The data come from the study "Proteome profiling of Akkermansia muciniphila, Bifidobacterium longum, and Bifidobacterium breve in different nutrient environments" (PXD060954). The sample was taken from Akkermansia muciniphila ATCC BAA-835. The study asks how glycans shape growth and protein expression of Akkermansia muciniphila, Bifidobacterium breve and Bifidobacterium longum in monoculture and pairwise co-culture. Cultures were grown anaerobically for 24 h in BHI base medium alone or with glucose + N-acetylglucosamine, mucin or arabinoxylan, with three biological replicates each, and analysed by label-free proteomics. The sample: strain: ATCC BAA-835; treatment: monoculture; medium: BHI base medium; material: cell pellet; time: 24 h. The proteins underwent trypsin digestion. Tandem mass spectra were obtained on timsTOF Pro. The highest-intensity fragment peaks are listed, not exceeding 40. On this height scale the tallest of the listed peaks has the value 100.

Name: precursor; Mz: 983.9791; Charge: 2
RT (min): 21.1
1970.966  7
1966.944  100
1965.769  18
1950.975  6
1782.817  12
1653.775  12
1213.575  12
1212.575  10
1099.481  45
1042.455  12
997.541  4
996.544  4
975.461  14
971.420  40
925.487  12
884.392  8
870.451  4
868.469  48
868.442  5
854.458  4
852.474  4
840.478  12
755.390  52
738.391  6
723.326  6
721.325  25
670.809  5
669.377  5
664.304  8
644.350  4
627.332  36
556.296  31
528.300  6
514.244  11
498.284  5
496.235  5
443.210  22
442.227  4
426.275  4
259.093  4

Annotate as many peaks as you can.
259.09: internal-EE
442.23: internal-ELAQ
443.21: b4
528.30: a5
556.30: b5
627.33: b6
664.30: y5
670.81: y12 2+
721.33: y6
755.39: b7
840.48: a8
868.47: b8
884.39: y7
925.49: b9
971.42: y8
975.46: precursor-NH3 2+
996.54: b10
997.54: b10 13C
1042.46: y9
1099.48: y10
1212.58: y11
1213.58: y11 13C
1653.78: y15
1782.82: y16
1966.94: precursor

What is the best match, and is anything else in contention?
ALEELAQLGASYGC(cam)DLTR
Est. probability: 0.99

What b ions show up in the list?
b4, b5, b6, b7, b8, b9 and b10.